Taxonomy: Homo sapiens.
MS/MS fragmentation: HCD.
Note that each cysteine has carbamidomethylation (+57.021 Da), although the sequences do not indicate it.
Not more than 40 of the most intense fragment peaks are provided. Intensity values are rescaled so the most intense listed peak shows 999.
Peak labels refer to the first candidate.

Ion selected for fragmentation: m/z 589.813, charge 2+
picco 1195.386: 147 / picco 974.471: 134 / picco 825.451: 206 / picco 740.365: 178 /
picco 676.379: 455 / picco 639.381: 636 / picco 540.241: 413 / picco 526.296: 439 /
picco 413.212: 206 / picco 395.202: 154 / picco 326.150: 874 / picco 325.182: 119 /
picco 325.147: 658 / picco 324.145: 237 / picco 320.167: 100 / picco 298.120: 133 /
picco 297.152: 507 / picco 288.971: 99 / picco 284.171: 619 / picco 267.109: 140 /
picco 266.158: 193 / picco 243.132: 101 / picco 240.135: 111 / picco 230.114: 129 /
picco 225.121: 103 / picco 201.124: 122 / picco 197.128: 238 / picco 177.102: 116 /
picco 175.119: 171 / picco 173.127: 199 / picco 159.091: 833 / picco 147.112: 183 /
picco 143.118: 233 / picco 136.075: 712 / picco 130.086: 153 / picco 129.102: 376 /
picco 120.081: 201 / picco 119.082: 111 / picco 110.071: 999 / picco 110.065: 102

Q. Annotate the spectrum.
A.
147.112: y1 +K
284.171: y2 +H
413.212: y3 +E
526.296: y4 +I
639.381: y5 +L
825.451: y6 +W
225.121: b2 +[Gln->pyro-Glu]-QI
540.241: b4 +EW
129.102: y1-H2O
130.086: y1-NH3
266.158: y2-H2O
395.202: y3-H2O
197.128: a2
243.132: internal-IE
267.109: internal-EH
110.071: immonium H
159.091: immonium W

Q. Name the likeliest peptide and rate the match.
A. [Gln->pyro-Glu]-QIEWLIEHK (confidence 0.99)